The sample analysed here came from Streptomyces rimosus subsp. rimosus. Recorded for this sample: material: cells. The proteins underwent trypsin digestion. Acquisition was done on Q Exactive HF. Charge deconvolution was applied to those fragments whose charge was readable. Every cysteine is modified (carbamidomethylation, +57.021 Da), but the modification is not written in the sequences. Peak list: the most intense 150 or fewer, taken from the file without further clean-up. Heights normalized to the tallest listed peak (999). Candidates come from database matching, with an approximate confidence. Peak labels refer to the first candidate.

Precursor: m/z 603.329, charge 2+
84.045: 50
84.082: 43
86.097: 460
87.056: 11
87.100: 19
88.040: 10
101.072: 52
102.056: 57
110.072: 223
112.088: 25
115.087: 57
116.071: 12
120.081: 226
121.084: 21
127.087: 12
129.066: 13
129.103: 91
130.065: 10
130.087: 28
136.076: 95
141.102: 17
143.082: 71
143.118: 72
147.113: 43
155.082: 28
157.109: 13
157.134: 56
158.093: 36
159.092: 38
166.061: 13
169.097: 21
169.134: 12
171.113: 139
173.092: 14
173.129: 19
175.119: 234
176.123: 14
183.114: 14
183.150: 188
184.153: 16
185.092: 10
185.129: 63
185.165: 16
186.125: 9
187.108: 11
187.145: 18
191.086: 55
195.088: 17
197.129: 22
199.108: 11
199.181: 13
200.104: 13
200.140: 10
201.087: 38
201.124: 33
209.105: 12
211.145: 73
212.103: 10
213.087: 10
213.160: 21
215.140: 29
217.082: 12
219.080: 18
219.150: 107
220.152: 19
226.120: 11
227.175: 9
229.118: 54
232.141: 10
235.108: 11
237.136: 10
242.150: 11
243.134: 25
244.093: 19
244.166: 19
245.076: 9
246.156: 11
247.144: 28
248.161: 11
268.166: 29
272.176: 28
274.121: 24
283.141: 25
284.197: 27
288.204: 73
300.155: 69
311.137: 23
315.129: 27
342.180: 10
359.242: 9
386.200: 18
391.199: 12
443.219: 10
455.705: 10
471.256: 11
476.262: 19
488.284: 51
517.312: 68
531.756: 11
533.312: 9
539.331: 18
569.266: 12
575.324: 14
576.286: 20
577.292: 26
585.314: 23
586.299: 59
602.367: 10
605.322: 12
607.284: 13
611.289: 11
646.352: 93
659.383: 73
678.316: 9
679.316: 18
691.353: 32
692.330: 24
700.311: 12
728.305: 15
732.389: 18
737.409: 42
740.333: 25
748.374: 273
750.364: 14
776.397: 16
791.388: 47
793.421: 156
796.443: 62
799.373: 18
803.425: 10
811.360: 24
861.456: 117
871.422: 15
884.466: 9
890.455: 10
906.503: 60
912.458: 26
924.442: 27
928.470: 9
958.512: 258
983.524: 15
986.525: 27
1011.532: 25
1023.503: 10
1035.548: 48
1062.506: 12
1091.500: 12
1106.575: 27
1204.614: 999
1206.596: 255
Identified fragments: 86.10 immonium L/I; 175.12 y1; 120.08 immonium F; 793.42 y7; 171.11 b2; 646.35 y6; 288.20 y2; 143.12 a2; 300.16 b3; 517.31 y5; 906.50 y8; 102.06 immonium E; 84.05 immonium E-H2O; 1035.55 y9; 158.09 y1-NH3; 1106.58 y10; 112.09 immonium R-NH3; 121.08 immonium F iso1; 87.10 immonium L/I iso1; 776.40 y7-NH3; 176.12 y1 iso1; 157.11 y1-H2O; 359.24 y3
Proposed peptide: VAELFEGTALR (0.99)
Calculated mass: 1204.6452 Da | Share of listed intensity explained: 28% | Bond coverage: 9 of 10 | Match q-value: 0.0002 | Organism: Streptomyces rimosus | Order not shown by the fragments: G7-T8